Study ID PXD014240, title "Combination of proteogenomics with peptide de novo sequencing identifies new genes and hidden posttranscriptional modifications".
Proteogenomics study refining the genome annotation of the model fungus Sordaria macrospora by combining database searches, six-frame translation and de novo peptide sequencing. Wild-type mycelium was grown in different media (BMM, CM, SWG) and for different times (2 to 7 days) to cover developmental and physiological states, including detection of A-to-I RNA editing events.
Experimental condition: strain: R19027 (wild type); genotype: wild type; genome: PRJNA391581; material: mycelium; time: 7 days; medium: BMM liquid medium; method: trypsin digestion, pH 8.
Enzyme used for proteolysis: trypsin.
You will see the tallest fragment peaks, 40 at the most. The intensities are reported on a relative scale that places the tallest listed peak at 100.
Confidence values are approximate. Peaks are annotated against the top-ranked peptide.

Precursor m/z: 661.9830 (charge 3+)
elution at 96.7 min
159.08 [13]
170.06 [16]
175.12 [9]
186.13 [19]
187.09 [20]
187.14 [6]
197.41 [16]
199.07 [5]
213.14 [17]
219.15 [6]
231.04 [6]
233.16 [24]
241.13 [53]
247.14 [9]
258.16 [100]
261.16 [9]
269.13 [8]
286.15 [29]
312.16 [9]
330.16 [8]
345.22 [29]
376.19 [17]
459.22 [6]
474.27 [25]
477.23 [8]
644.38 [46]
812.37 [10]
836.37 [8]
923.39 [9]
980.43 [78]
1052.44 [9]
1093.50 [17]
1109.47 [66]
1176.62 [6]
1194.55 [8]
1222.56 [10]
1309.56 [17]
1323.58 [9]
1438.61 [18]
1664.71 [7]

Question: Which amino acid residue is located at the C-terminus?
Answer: R (arginine).

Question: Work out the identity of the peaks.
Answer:
175.12	y1
345.22	y3
474.27	y4
644.38	y6
1052.44	y7
1109.47	y8
1222.56	y9
1323.58	y10
1438.61	y11
286.15	b2
258.16	a2
219.15	VF-CO internal
233.16	FL-CO internal
247.14	VF internal
261.16	FL internal
312.16	LDT-H2O internal
330.16	LDT internal
376.19	FLD internal
477.23	FLDT internal

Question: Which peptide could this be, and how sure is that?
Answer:
* WVFLDTLGC(gsh)GLEGLR (90%)

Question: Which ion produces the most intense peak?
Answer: Peak m/z 258.16 -> a2: the first 2 residues (WV), charge 1+, minus CO.

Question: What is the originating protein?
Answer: 2-methylcitrate dehydratase (SMACR_01359, A0A8S8ZW27), residues 108 to 122.

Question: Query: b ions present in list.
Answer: b2.